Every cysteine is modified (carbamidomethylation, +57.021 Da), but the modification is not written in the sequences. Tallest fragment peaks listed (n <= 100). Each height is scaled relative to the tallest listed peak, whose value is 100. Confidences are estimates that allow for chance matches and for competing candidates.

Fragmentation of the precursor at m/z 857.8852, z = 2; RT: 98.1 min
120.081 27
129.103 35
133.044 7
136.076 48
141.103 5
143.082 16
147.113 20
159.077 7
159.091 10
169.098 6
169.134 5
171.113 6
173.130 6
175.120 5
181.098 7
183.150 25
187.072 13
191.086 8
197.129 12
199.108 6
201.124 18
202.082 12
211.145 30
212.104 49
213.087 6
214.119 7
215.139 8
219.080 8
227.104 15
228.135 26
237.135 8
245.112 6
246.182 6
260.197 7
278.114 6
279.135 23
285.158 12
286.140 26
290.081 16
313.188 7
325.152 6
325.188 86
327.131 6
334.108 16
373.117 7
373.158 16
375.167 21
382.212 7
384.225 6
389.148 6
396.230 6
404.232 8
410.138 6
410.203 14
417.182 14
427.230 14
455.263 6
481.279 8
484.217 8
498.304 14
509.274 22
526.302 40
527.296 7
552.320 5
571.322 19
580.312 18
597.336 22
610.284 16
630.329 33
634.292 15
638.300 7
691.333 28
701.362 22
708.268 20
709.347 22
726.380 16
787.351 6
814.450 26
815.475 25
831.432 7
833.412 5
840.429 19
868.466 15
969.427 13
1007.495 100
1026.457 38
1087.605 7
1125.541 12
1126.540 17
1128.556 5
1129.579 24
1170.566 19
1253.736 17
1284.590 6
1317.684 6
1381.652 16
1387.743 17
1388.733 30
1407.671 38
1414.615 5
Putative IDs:
* SMDPNYPSMMTDVVK: 0.99
Monoisotopic mass: 1713.7412 Da
Intensity explained: 21%
Cleavages seen: 7 of 14
Observed mass: 1713.756 Da
Order not fixed by the main ion series: S1-M2, P7-V13
Matched peaks:
- y1-H2O, 129.10
- imm. Y, 136.08
- y1, 147.11
- a2, 191.09
- b2, 219.08
- y2, 246.18
- b3, 334.11
- y11-NH3(2+), 634.29
- y12(2+), 691.33
- b6, 708.27
- y9, 1007.50
- y10, 1170.57
- y11, 1284.59
- y12, 1381.65

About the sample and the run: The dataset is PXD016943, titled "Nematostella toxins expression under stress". The sample under study is from Nematostella vectensis. Sample conditions: material: whole polyps (3 females pooled); strain: North Carolina population; treatment: control (20 °C, normal conditions). Protein cleavage by trypsin. The instrument was Q Exactive, and the fragmentation method was HCD.